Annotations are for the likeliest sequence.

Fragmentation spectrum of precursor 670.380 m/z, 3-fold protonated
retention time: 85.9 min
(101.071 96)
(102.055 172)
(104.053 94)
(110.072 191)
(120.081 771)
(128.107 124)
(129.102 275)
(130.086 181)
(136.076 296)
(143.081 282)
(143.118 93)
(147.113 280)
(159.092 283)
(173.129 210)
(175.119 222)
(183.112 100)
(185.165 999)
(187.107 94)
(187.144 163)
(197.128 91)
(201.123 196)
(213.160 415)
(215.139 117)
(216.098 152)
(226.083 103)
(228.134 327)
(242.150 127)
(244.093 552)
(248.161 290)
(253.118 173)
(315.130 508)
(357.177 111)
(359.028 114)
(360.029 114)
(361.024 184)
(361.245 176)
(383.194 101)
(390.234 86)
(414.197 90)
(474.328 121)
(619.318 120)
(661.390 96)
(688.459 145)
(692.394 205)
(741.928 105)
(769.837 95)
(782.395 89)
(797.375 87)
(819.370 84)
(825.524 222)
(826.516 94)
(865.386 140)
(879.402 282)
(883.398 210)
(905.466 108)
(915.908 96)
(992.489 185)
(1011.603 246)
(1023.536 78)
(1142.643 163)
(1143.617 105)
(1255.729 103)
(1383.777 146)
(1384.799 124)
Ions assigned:
102.055: imm. E
104.053: imm. M
110.072: imm. H
129.102: y1-H2O
130.086: y1-NH3
147.113: y1
159.092: imm. W
185.165: a2
213.160: b2
228.134: internal AVG
242.150: internal GAL
248.161: y2
315.130: internal NEA
357.177: internal LNE
361.245: y3
414.197: internal NEAV
474.328: y4
688.459: y6
692.394: y12^2+
741.928: y13^2+
825.524: y7
1011.603: y8
1142.643: y9
1255.729: y10
1383.777: y12
Match: VLNEAVGALMWHTIILTK
Probability: 99%
Elemental formula: C93H153N23O24S | Calculated mass: 2008.1180 Da | Explained intensity: 48% | From protein: C-terminal-binding protein (CtBP, O46036) | Position in protein: 66-83 | Precursor neutral mass: 2008.118 Da | Residues the ladder does not order: V1-L2, N3-A5, G7-A8, T13-I14

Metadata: Sample origin: Drosophila melanogaster. Protease: trypsin. Data were collected with HCD fragmentation on Q Exactive.